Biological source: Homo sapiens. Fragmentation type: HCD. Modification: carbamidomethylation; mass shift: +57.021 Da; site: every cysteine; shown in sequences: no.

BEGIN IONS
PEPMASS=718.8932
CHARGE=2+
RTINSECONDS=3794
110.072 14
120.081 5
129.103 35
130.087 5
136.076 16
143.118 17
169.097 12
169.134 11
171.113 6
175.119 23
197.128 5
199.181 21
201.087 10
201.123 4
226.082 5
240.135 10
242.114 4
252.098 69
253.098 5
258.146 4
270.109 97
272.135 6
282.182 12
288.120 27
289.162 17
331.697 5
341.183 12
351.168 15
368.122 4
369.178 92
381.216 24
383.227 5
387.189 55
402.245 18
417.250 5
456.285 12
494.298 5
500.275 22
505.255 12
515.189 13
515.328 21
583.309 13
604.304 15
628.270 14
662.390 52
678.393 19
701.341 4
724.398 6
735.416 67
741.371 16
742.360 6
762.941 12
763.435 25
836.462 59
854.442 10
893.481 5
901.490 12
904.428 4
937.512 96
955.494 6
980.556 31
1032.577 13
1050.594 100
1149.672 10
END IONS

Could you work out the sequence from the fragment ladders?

For precursor m/z 718.8932 and charge 2+: neutral mass 1435.772 Da.

For the y series, read from the C-terminus and start from water plus a proton (19.018):
y1 175.119: +156.101 = R
y2 289.162: +114.043 = N
y3 402.245: +113.083 = L/I
y4 515.328: +113.083 = L/I
y5 678.393: +163.065 = Y
y6 735.416: +57.023 = G
y7 836.462: +101.046 = T
y8 937.512: +101.050 = T
y9 1050.594: +113.082 = L/I
y10 1149.672: +99.078 = V
Remainder from the last y ion to MH+: 287.11 = tentatively T + W, order unknown

b ladder, read from the N-terminal end, beginning with a proton (1.007):
b2 201.087: +200.080 = tentatively A + E, order unknown
b3 288.120: +87.033 = S
b4 387.189: +99.069 = V
b5 500.275: +113.086 = L/I

Together the steps give (200.080 Da)SVLTTGYLLNR, with each open stretch written as its mass. Any L could be I.

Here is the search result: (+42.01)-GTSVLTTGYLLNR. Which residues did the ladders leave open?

Gap 200.080 -> (+42.01)-GT (200.080)
Total: 1435.767 Da calculated, 1435.772 Da from the precursor.

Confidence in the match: secure
Assignments: 175.119 [y(1) +R], 289.162 [y(2) +N], 402.245 [y(3) +L], 515.328 [y(4) +L], 678.393 [y(5) +Y], 735.416 [y(6) +G], 836.462 [y(7) +T], 937.512 [y(8) +T], 1050.594 [y(9) +L], 1149.672 [y(10) +V], 201.087 [b(2) +(+42.01)-GT], 288.120 [b(3) +S], 387.189 [b(4) +V], 500.275 [b(5) +L], 272.135 [y(2)-NH3], 1032.577 [y(9)-H2O], 270.109 [b(3)-H2O], 369.178 [b(4)-H2O], 583.309 [b(6)-H2O], 741.371 [b(8)-H2O], 904.428 [b(9)-H2O], 136.076 [Y immonium]